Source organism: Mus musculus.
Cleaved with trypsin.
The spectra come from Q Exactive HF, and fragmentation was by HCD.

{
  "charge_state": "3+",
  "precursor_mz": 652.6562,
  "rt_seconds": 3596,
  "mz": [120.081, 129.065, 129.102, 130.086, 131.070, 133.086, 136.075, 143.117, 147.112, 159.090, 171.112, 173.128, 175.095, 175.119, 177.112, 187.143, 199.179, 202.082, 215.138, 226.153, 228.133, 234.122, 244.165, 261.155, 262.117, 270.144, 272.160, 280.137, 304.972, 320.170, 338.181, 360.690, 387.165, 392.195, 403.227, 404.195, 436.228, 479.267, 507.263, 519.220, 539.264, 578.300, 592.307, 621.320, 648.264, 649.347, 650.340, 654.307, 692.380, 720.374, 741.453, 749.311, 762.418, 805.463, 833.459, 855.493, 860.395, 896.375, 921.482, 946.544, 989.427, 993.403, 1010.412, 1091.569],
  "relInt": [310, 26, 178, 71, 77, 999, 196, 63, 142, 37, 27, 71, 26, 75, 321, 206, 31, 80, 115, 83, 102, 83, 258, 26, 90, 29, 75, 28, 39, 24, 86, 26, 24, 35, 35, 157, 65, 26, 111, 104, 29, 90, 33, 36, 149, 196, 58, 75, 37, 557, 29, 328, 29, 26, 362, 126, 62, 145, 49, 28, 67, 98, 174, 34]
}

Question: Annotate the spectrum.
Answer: y1 (147.112); y2 (244.165); y3 (404.195); y4 (519.220); y5 (648.264); y6 (749.311); y7 (896.375); y8 (1010.412); y11++ (654.307); b2 (228.133); b4 (436.228); b5 (507.263); b6 (578.300); b7 (649.347); b8 (720.374); b8++ (360.690); b9 (833.459); b10 (946.544); y1-H2O (129.102); y1-NH3 (130.086); y2-H2O (226.153); y3-NH3 (387.165); y8-NH3 (993.403); a5 (479.267); a8 (692.380); a9 (805.463); int NF-CO (234.122); int NF (262.117); int AHA (280.137); imm. F (120.081)

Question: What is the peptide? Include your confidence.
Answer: {"VQAHAAAALINFTEDC[+57.0215]PK": "confident, 99%"}

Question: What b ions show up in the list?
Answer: b2, b4, b5, b6, b7, b8, b9 and b10.

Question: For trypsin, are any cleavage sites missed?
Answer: No site was missed.

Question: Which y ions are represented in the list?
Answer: y1, y2, y3, y4, y5, y6, y7, y8 and y11.

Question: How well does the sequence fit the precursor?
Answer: The theoretical value, m/z 652.6596, yields a relative error of -5.3 ppm.